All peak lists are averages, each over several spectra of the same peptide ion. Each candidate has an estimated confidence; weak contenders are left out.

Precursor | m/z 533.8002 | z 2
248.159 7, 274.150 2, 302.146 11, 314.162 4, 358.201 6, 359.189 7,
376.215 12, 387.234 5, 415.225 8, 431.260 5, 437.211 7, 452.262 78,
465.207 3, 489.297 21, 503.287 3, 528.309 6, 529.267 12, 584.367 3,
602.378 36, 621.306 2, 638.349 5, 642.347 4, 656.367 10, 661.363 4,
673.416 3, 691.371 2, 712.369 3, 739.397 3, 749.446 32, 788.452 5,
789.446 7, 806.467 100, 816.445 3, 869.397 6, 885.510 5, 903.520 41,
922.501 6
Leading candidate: YPGFILQTK
Confidence: confident
Mods: none
Formula: C52H79N11O13
Matched intensity: 86%
Order taken from the database: T8-K9
What each peak is:
248.159 7 y2, 274.150 2 n/a, 302.146 11 int. PGF, 314.162 4 n/a, 358.201 6 y3-H2O, 359.189 7 y3-NH3,
376.215 12 y3, 387.234 5 n/a, 415.225 8 int. PGFI, 431.260 5 int. GFIL, 437.211 7 a4, 452.262 78 y8(2+),
465.207 3 b4, 489.297 21 y4, 503.287 3 n/a, 528.309 6 int. PGFIL, 529.267 12 n/a, 584.367 3 y5-H2O,
602.378 36 y5, 621.306 2 n/a, 638.349 5 n/a, 642.347 4 n/a, 656.367 10 int. PGFILQ, 661.363 4 n/a,
673.416 3 n/a, 691.371 2 b6, 712.369 3 n/a, 739.397 3 n/a, 749.446 32 y6, 788.452 5 y7-H2O,
789.446 7 y7-NH3, 806.467 100 y7, 816.445 3 n/a, 869.397 6 n/a, 885.510 5 y8-H2O, 903.520 41 y8,
922.501 6 n/a

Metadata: Source species: Zea mays. Fragmentation type: CID.